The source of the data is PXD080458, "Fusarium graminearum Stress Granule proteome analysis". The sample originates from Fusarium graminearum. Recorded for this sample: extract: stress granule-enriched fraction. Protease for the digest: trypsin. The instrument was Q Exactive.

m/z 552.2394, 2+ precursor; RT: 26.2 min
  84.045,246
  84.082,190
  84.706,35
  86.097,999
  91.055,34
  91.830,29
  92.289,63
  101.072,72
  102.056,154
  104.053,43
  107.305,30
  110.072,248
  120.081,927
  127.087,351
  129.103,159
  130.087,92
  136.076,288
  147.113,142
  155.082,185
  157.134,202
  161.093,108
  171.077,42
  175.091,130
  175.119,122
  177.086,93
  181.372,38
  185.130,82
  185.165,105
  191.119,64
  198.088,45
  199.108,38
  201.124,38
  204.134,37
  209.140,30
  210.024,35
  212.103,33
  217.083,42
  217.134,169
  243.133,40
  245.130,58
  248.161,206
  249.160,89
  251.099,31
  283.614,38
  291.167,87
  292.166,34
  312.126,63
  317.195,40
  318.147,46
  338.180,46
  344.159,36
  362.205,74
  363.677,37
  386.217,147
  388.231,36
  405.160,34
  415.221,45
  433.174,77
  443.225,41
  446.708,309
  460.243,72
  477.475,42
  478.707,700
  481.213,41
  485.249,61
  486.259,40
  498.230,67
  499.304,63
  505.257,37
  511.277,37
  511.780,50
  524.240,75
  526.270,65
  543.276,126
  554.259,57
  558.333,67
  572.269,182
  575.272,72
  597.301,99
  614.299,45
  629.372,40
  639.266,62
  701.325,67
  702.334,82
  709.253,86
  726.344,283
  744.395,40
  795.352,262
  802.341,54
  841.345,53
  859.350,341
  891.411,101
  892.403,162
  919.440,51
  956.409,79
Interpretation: FPGYDM(ox)ETK [confident, 99%]
PTMs: oxidation on M6; Share of listed intensity explained: 46%; From protein: Large ribosomal subunit protein uL18 C-terminal eukaryotes domain-containing protein (FUG_LOCUS178998, A0A2H3GVD0); Protein positions: 182-190
Annotation: 84.045 -> Imm-E-H2O; 84.082 -> Imm-K-NH3; 102.056 -> Imm-E; 104.053 -> Imm-M; 120.081 -> Imm-F; 129.103 -> y1-H2O; 130.087 -> y1-NH3; 136.076 -> Imm-Y; 147.113 -> y1; 217.134 -> a2; 245.130 -> b2; 248.161 -> y2; 318.147 -> internal PGY; 433.174 -> internal PGYD; 446.708 -> y8-CH4SO++; 460.243 -> y4-CH4SO; 478.707 -> y8++; 524.240 -> y4; 575.272 -> y5-CH4SO; 639.266 -> y5; 709.253 -> internal PGYDM(ox)E; 795.352 -> y7-CH4SO; 802.341 -> y6; 841.345 -> y7-H2O; 859.350 -> y7; 892.403 -> y8-CH4SO; 956.409 -> y8